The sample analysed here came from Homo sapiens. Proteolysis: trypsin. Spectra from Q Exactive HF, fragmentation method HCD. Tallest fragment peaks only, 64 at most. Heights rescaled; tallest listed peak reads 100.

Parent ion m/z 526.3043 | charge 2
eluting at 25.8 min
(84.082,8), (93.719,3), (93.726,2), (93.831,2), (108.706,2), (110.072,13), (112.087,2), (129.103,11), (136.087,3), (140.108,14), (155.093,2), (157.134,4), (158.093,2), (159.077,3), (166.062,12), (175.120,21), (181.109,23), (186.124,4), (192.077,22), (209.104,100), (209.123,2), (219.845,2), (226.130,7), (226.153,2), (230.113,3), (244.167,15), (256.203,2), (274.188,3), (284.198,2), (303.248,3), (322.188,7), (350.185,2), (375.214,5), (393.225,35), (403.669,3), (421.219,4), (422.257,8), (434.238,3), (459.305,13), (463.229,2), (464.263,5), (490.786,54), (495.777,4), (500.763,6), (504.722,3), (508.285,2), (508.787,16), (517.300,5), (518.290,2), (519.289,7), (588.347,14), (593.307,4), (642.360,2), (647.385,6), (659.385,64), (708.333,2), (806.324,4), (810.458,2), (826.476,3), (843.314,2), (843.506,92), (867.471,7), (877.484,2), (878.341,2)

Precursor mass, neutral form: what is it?
By the relation M = (m/z − 1.00728) × 2, M is 1050.594 Da.

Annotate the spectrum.
y1	175.12
y2	274.19
y4	459.31
y5	588.35
y6	659.39
y7	843.51
y7++	422.26
y8++	490.79
b2	209.10
b3	393.23
b4	464.26
b5	593.31
b8	877.48
y1-NH3	158.09
y6-NH3	642.36
y7-NH3	826.48
b3-H2O	375.21
a2	181.11
p-H2O++	517.30
internal-GK	186.12
internal-HK[Propionyl]	322.19
imm K-NH3	84.08
imm H	110.07
imm R-NH3	112.09

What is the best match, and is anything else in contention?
{"AHK[Propionyl]AEGKVR": "90%"}

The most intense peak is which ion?
At m/z 209.104: b2, corresponding to the first 2 residues (AH), charge 1+.

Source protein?
Peroxiredoxin-5, mitochondrial (PRDX5, P30044), residues 140 to 148.

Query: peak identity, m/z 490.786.
m/z 490.786: y8++, the last 8 residues (HKAEGKVR), charge 2+.